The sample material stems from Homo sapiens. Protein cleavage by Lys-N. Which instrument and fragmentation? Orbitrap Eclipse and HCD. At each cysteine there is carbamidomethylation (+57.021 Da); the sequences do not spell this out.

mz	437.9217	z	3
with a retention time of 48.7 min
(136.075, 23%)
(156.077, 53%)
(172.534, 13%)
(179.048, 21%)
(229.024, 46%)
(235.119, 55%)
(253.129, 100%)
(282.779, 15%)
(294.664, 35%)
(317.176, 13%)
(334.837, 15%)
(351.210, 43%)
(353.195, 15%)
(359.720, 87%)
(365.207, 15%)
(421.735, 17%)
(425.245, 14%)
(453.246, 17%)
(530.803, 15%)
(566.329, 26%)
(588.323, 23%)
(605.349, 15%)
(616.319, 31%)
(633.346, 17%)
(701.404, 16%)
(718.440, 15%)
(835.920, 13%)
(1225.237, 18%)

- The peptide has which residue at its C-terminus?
  Histidine, H.

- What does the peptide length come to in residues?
  Residue count: 11.

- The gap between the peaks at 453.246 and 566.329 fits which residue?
  The distance between the peaks is 113.083, which fits the residue mass of leucine or isoleucine (L/I), 113.084.

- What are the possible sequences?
  KARNYLLSLPH
Conf.: 0.99
Also possible: none in contention

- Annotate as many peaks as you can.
  y2 (253.13); y2-H2O (235.12); y1 (156.08); b5-NH3 (616.32); y5 (566.33); Imm-Y (136.08); b5 (633.35); y4 (453.25); a5 (605.35); b6-NH3^2 (365.21); b5^2 (317.18)

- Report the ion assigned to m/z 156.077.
  Assignment for m/z 156.077: y1, i.e. the last residue (H), charge 1+.

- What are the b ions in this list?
  b5.

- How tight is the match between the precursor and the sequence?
  The error is -2.0 ppm relative to the theoretical m/z of 437.9226.